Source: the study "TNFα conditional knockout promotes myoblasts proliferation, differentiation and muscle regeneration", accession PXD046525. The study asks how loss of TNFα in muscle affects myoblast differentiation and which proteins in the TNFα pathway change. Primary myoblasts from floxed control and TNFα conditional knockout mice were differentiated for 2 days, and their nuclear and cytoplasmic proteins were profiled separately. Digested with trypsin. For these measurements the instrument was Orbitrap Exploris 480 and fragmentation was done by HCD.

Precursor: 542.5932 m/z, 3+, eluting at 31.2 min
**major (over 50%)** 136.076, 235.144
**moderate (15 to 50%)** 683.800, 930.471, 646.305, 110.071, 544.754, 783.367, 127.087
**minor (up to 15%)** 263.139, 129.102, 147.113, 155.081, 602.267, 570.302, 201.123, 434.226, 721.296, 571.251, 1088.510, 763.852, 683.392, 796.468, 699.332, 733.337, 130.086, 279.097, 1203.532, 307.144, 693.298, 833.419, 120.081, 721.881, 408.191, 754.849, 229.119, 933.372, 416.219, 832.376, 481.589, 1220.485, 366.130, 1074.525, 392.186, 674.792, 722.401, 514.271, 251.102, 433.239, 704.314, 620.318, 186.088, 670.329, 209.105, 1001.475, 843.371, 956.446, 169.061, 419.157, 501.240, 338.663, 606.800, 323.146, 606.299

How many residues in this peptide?
It contains 13 residues.

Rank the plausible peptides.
{"VEADHYQLVYTC[+57.0215]K": "99%"}

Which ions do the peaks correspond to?
imm. Y 136.08, imm. H 110.07, y1-H2O 129.10, y1 147.11, a2 201.12, y4 571.25, y12^2 763.85, y11^2 699.33, y1-NH3 130.09, y2 307.14, y3 408.19, y12-H2O^2 754.85, b2 229.12, y8 1074.53, y5 670.33, b7 843.37, b8 956.45, y9^2 iso1 606.80, y9^2 606.30